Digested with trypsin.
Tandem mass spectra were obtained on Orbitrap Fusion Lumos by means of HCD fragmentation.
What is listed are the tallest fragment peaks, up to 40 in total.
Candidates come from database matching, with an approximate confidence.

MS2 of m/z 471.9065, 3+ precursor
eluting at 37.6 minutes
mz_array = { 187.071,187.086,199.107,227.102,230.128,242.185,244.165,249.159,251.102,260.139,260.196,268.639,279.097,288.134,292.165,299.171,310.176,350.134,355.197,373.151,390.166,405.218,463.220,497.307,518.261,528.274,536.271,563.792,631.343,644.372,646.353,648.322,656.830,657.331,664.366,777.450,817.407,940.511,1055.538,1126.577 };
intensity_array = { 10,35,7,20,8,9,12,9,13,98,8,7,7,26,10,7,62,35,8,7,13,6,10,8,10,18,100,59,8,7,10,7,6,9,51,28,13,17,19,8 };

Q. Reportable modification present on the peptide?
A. Negative.

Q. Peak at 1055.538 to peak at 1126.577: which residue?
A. Observed 71.039, residue mass 71.037, matched to alanine (A).

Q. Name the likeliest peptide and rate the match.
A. TWADYLKPEYK
Probability: 99%
Next best: none close

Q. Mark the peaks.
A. [(310.176, "y2"), (536.271, "y4"), (268.639, "y4++"), (664.366, "y5"), (777.450, "y6"), (940.511, "y7"), (1055.538, "y8"), (528.274, "y8++"), (1126.577, "y9"), (563.792, "y9++"), (656.830, "y10++"), (288.134, "b2"), (292.165, "y2-H2O"), (518.261, "y4-H2O"), (646.353, "y5-H2O"), (648.322, "y10-NH3++"), (260.139, "a2"), (187.071, "AD internal"), (199.107, "PE-CO internal"), (227.102, "PE internal"), (242.185, "LK internal"), (251.102, "DY-CO internal"), (279.097, "DY internal"), (350.134, "ADY internal"), (355.197, "KPE internal"), (373.151, "WAD internal"), (390.166, "PEY internal"), (463.220, "ADYL internal"), (657.331, "y10++ M+1")]

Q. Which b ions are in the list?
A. b2.

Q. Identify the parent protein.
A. Cytochrome c oxidase subunit 4, mitochondrial (CTHT_0072400, G0SFW7, Chaetomium thermophilum), residues 174 to 184.